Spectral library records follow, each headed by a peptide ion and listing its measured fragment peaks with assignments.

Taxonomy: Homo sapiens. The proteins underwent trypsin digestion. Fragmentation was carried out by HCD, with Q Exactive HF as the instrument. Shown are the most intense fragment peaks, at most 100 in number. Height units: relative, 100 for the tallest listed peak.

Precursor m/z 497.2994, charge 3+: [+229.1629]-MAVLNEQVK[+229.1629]
110.072: 7 / 120.081: 10 / 132.827: 1 / 133.061: 2 / 136.076: 6 / 138.091: 2 / 147.076: 1 / 159.092: 1 /
173.150: 3 / 175.119: 2 / 176.160: 2 / 176.166: 2 / 181.061: 1 / 182.129: 2 / 183.113: 9 / 185.056: 2 /
185.127: 2 / 186.153: 3 / 188.160: 2 / 199.071: 2 / 200.139: 2 internal LN-CO / 209.376: 2 / 211.108: 2 / 212.103: 1 /
213.087: 2 / 216.098: 3 internal NE-CO / 223.071: 1 / 226.082: 8 internal NE-H2O / 227.066: 1 / 228.134: 4 internal LN / 229.167: 2 / 230.114: 6 internal EQ-CO /
230.170: 44 cleaved tag / 230.177: 7 / 240.098: 5 internal EQ-H2O / 244.093: 7 internal NE / 248.181: 4 / 258.108: 1 internal EQ / 287.191: 2 / 293.200: 2 /
294.145: 2 / 298.211: 4 / 312.155: 1 / 313.244: 1 / 331.254: 3 / 333.216: 8 a1 / 337.114: 1 / 339.166: 2 internal LNE-H2O /
339.248: 1 / 340.150: 2 / 343.253: 2 / 357.177: 1 internal LNE / 359.249: 3 y1-NH3 / 360.207: 1 / 361.210: 29 b1 / 374.135: 1 /
375.272: 3 / 376.275: 89 y1 / 377.244: 1 / 384.297: 6 / 386.260: 2 / 397.225: 1 / 404.253: 12 a2 / 431.244: 3 /
432.248: 93 b2 / 447.313: 1 / 456.338: 1 / 463.308: 1 / 474.341: 2 / 475.344: 48 y2 / 485.328: 2 / 490.325: 2 /
503.321: 20 a3 / 516.298: 2 / 523.344: 2 / 530.313: 4 / 530.333: 1 / 531.316: 100 b3 / 539.339: 2 / 543.337: 2 /
561.363: 2 / 585.394: 2 y3-H2O / 586.376: 10 y3-NH3 / 603.403: 10 y3 / 616.406: 3 a4 / 643.397: 1 / 644.400: 33 b4 / 647.339: 1 /
661.427: 2 / 697.408: 3 / 707.391: 1 / 713.422: 1 / 714.433: 2 y4-H2O / 730.448: 3 a5 / 732.446: 3 y4 / 758.443: 17 b5 /
764.451: 1 / 776.380: 1 / 859.491: 2 a6 / 887.486: 5 b6
Est. probability: 0.99

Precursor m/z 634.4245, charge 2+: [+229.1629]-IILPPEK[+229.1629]
110.072: 8 / 120.081: 2 / 136.076: 1 / 159.092: 1 / 169.134: 1 / 173.150: 6 / 174.853: 1 / 175.156: 1 /
176.160: 4 / 183.149: 2 internal LP-CO / 183.186: 1 / 186.153: 5 / 188.160: 5 / 189.136: 1 / 195.113: 1 internal PP / 199.181: 2 internal IL-CO /
208.101: 3 / 208.109: 5 / 208.115: 2 / 208.120: 2 / 208.125: 2 / 208.129: 2 / 211.144: 1 internal LP / 227.103: 1 internal PE /
227.175: 2 internal IL / 229.167: 3 / 230.170: 94 cleaved tag / 230.176: 5 / 245.113: 2 / 248.181: 12 / 248.187: 2 / 301.689: 2 /
302.220: 1 / 313.244: 1 / 314.256: 2 / 315.259: 33 a1 / 324.155: 3 internal PPE / 333.215: 2 / 342.166: 5 / 342.251: 2 /
342.270: 6 / 343.254: 66 b1 / 350.215: 3 y4 2+ / 361.211: 5 / 376.276: 24 y1 / 384.297: 1 / 412.349: 2 / 428.343: 10 a2 /
444.246: 1 / 444.268: 2 / 445.243: 1 / 447.254: 1 / 448.252: 2 / 455.337: 1 / 455.354: 4 / 456.338: 64 b2 /
470.261: 2 / 487.308: 2 y2-H2O / 489.360: 1 / 505.318: 7 y2 / 513.333: 1 / 515.303: 1 / 527.280: 2 / 541.298: 4 /
541.427: 8 a3 / 544.309: 4 / 545.305: 9 / 559.333: 1 / 569.423: 26 b3 / 577.337: 2 / 601.366: 1 / 602.343: 1 /
602.371: 39 y3 / 605.330: 1 / 606.335: 3 / 676.386: 1 / 681.412: 3 y4-H2O / 698.421: 3 / 699.424: 100 y4 / 812.507: 11 y5 /
925.593: 3 y6 / 1109.644: 2 / 1109.711: 1 / 1112.723: 1 / 1113.720: 2
Est. probability: 0.99